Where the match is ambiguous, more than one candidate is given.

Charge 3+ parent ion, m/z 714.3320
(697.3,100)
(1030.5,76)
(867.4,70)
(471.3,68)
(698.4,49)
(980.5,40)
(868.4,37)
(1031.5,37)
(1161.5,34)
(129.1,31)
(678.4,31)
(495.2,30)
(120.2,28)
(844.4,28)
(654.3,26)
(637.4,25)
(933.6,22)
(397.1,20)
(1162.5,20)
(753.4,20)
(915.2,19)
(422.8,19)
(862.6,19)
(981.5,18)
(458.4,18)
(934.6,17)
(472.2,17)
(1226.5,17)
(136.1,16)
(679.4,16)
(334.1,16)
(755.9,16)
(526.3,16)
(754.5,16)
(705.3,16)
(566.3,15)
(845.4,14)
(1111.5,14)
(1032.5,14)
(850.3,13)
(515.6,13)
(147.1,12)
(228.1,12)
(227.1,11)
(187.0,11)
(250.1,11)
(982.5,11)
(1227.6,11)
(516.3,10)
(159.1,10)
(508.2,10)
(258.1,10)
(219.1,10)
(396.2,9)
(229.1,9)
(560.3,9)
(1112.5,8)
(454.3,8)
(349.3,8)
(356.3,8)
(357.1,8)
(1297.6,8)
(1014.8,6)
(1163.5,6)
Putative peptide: RQADPEFADMINVQEFCK (confident)
Theoretical neutral mass: 2139.9718 Da | Bond coverage: 14 of 17 | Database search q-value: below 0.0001 | Residues the ladder does not order: R1-A3, P5-E6
Ion assignments: 697.3 = b6; 1030.5 = b9; 867.4 = y7; 471.3 = b4; 698.4 = b6 iso1; 980.5 = y8; 868.4 = y7 iso1; 1031.5 = b9 iso1; 1161.5 = b10; 129.1 = a1 or y1-H2O; 120.2 = immonium F; 844.4 = b7; 654.3 = y5; 397.1 = y3; 1162.5 = b10 iso1; 753.4 = y6; 422.8 = b7²⁺; 981.5 = y8 iso1; 458.4 = b8²⁺; 472.2 = b4 iso1; 1226.5 = y10; 526.3 = y4; 845.4 = b7 iso1; 1111.5 = y9; 515.6 = b9²⁺; 147.1 = y1; 250.1 = y2; 1227.6 = y10 iso1; 1112.5 = y9 iso1; 454.3 = b4-NH3; 349.3 = b6²⁺; 356.3 = b3; 1297.6 = y11

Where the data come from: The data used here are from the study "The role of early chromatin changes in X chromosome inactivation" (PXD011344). The sample derives from Mus musculus. The sample: strain: TX1072 female embryonic stem cell line or derived clone; material: embryonic stem cell nuclear extract; extract: anti-FLAG immunoprecipitation, on-bead digest. Digestion of the proteins employed trypsin. The measurements used Orbitrap Fusion as the mass spectrometer and HCD for fragmentation. Fragments were measured at unit resolution, so match them within 0.5 m/z.